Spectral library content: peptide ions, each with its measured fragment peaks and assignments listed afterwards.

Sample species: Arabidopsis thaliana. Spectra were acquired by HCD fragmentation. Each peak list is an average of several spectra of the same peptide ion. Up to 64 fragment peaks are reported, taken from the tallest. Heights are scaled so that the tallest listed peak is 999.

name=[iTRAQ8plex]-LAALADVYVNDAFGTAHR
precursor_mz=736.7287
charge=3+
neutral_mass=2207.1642
mz:136.076 int:999 "imm. Y" | mz:859.515 int:538 "b(6)" | mz:418.294 int:467 "b(1)" |
mz:489.331 int:463 "b(2)" | mz:175.119 int:343 "y(1)" | mz:110.071 int:330 "imm. H" |
mz:673.451 int:240 "b(4)" | mz:759.390 int:191 "y(7)" | mz:295.151 int:147 "y(2)-NH3" |
mz:561.371 int:136 | mz:541.284 int:135 "y(5)" | mz:252.145 int:120 |
mz:235.144 int:117 | mz:688.353 int:111 "y(6)" | mz:988.458 int:102 "y(9)" |
mz:201.184 int:101 | mz:958.585 int:96 "b(7)" | mz:230.077 int:95 "internal ND" |
mz:744.490 int:93 "b(5)" | mz:209.103 int:89 "internal AH" | mz:301.114 int:72 "internal NDA" |
mz:305.210 int:72 "cleaved tag" | mz:158.092 int:72 "y(1)-NH3" | mz:874.418 int:68 "y(8)" |
mz:312.177 int:68 "y(2)" | mz:300.155 int:64 "internal LAD" | mz:390.299 int:63 "a(1)" |
mz:219.195 int:61 | mz:141.093 int:57 | mz:532.375 int:56 "a(3)" |
mz:203.183 int:56 | mz:145.108 int:56 | mz:185.128 int:55 "internal AL" |
mz:143.100 int:54 | mz:366.188 int:54 "y(3)-NH3" | mz:383.214 int:50 "y(3)" |
mz:329.146 int:47 "internal VND" | mz:157.133 int:46 "internal AL-CO" | mz:147.109 int:45 |
mz:187.107 int:45 | mz:155.093 int:45 | mz:278.126 int:45 |
mz:280.687 int:44 | mz:461.335 int:41 "a(2)" | mz:277.141 int:40 |
mz:559.366 int:37
Confidence in the match: very high

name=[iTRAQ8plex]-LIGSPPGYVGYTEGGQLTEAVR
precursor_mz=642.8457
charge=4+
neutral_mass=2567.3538
mz:136.075 int:999 "imm. Y" | mz:418.292 int:958 "b(1)" | mz:575.313 int:502 "y(5)" |
mz:175.118 int:400 "y(1)" | mz:675.431 int:341 "b(4)" | mz:657.420 int:306 "b(4)-H2O" |
mz:688.398 int:283 "y(6)" | mz:345.223 int:268 "y(3)" | mz:531.375 int:263 "b(2)" |
mz:588.397 int:235 "b(3)" | mz:930.501 int:227 "y(9)" | mz:155.081 int:192 "internal PG" |
mz:109.463 int:187 | mz:231.096 int:187 "internal TE" | mz:387.200 int:179 |
mz:474.264 int:161 "y(4)" | mz:193.096 int:146 | mz:926.551 int:136 "b(7)" |
mz:318.144 int:134 "internal PGY" | mz:305.208 int:125 "cleaved tag" | mz:203.102 int:122 "internal TE-CO" |
mz:390.298 int:120 "a(1)" | mz:290.149 int:106 | mz:102.054 int:105 "imm. E" |
mz:197.128 int:104 | mz:201.184 int:101 | mz:302.133 int:99 "internal TEA" |
mz:363.742 int:99 | mz:931.529 int:98 | mz:143.101 int:96 |
mz:647.427 int:96 "a(4)" | mz:252.132 int:96 "internal PPG" | mz:873.476 int:93 "y(8)" |
mz:106.716 int:91 | mz:158.092 int:90 "y(1)-NH3" | mz:243.109 int:89 "internal GGQ" |
mz:106.747 int:88 | mz:219.194 int:87 | mz:145.105 int:86 |
mz:1917.381 int:85 | mz:101.070 int:84 "imm. Q" | mz:143.117 int:84 |
mz:514.266 int:84 "internal PPGYV" | mz:109.480 int:82 | mz:417.285 int:74 |
mz:1059.533 int:74 "y(10)" | mz:186.087 int:71 "internal GQ" | mz:1089.626 int:71 "b(8)" |
mz:106.684 int:71 | mz:235.144 int:69
Confidence in the match: very high

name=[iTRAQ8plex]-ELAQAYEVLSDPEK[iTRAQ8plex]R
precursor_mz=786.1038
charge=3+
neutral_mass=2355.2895
mz:833.510 int:999 "y(4)" | mz:434.250 int:656 "b(1)" | mz:175.118 int:656 "y(1)" |
mz:136.075 int:636 "imm. Y" | mz:201.185 int:636 | mz:417.258 int:629 "y(4)(2+)" |
mz:109.492 int:605 | mz:746.426 int:410 "b(4)" | mz:547.336 int:369 "b(2)" |
mz:618.369 int:364 "b(3)" | mz:817.461 int:296 "b(5)" | mz:203.182 int:288 |
mz:607.426 int:272 "y(2)" | mz:171.094 int:258 | mz:110.071 int:244 |
mz:106.734 int:190 | mz:106.767 int:183 | mz:143.103 int:181
Confidence in the match: very high